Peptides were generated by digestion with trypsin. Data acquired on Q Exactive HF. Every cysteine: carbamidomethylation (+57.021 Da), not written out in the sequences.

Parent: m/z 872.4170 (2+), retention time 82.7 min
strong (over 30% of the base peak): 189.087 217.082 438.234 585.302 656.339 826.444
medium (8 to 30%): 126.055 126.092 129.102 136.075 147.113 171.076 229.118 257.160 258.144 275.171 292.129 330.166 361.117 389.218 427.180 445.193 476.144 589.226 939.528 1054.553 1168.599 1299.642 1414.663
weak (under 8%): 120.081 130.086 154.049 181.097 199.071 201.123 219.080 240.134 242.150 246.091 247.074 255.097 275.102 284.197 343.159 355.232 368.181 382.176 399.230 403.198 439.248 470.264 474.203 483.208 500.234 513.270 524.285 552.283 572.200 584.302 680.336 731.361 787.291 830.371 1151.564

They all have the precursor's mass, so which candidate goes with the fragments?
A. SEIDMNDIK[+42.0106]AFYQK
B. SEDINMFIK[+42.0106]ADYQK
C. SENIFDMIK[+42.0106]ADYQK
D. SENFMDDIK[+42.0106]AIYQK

A, that is, SEIDMNDIK[+42.0106]AFYQK.

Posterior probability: 99%
Peak labels: 147.113 = y1, 275.171 = y2, 438.234 = y3, 585.302 = y4, 656.339 = y5, 826.444 = y6, 939.528 = y7, 470.264 = y7 2+, 1054.553 = y8, 1168.599 = y9, 1299.642 = y10, 1414.663 = y11, 217.082 = b2, 330.166 = b3, 445.193 = b4, 129.102 = y1-H2O, 130.086 = y1-NH3, 257.160 = y2-H2O, 258.144 = y2-NH3, 1151.564 = y9-NH3, 199.071 = b2-H2O, 427.180 = b4-H2O, 787.291 = b7-H2O, 189.087 = a2, 201.123 = internal ID-CO, 219.080 = internal DM-CO, 229.118 = internal ID, 242.150 = internal K[+42.0106]A, 246.091 = internal MN, 247.074 = internal DM, 284.197 = internal IK[+42.0106], 292.129 = internal YQ, 343.159 = internal NDI, 355.232 = internal IK[+42.0106]A, 361.117 = internal DMN, 382.176 = internal AFY, 389.218 = internal K[+42.0106]AF, 474.203 = internal IDMN, 476.144 = internal DMND, 552.283 = internal K[+42.0106]AFY, 120.081 = imm. F, 126.092 = imm. K(ac)-NH3, 136.075 = imm. Y